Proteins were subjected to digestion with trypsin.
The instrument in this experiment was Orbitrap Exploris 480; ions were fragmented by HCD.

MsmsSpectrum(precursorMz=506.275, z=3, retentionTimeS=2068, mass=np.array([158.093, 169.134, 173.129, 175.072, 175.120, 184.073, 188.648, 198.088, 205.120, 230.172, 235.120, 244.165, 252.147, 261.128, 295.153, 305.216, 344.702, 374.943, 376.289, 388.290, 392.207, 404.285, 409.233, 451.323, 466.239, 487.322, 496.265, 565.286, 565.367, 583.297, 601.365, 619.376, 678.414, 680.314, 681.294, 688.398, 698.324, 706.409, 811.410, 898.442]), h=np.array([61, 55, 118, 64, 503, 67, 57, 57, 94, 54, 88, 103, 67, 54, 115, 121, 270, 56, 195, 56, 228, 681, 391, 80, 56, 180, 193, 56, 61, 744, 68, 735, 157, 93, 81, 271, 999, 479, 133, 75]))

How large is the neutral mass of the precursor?
1515.803 Da, where the mass equals 3 times (m/z − 1.00728).

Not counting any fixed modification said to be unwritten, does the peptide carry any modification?
Yes, this peptide has a TMTpro tag on the N-terminus.

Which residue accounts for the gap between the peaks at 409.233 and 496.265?
For a gap of 87.032, the match is serine (S), with residue mass 87.032.

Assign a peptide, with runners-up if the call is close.
(tmtpro)-VTNSLDSSPHR
Certainty: 99%

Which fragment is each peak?
m/z 158.093: y1-NH3
m/z 175.072: internal SS
m/z 175.120: y1
m/z 205.120: y3++
m/z 235.120: internal PH
m/z 295.153: y2-NH3
m/z 305.216: tag ion
m/z 376.289: a1
m/z 392.207: y3-NH3
m/z 404.285: b1
m/z 409.233: y3
m/z 487.322: b2-H2O
m/z 496.265: y4
m/z 565.286: y5-H2O
m/z 583.297: y5
m/z 601.365: b3-H2O
m/z 619.376: b3
m/z 678.414: a4
m/z 680.314: y6-H2O
m/z 681.294: y6-NH3
m/z 688.398: b4-H2O
m/z 698.324: y6
m/z 706.409: b4
m/z 811.410: y7
m/z 898.442: y8

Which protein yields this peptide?
Ryanodine receptor 2 (Ryr2, E9Q401), residues 4542 to 4552.